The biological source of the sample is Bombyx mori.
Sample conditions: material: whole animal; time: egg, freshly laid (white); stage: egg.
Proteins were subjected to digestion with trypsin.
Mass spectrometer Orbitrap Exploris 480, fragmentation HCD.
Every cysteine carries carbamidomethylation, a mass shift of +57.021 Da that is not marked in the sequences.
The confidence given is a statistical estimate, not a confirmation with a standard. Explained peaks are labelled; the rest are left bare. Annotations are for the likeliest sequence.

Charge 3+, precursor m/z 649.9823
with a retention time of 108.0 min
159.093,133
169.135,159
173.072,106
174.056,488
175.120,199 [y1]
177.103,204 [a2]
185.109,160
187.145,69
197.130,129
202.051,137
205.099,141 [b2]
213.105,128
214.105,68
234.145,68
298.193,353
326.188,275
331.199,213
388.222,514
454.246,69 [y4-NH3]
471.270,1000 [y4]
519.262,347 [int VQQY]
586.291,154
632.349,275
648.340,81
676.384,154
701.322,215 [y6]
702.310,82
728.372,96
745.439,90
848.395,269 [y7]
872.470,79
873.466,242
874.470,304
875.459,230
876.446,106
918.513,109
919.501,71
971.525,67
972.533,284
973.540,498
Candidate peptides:
- GFVQQYYTLFDDPAQR	probable, 90%
Chemical formula: C90H126N22O27
Precursor mass error: +4.5 ppm
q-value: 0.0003
Taxon: Bombyx mori
Measured neutral mass: 1946.925 Da
Order not fixed by the main ion series: G1-F2, V3-L9, P13-Q15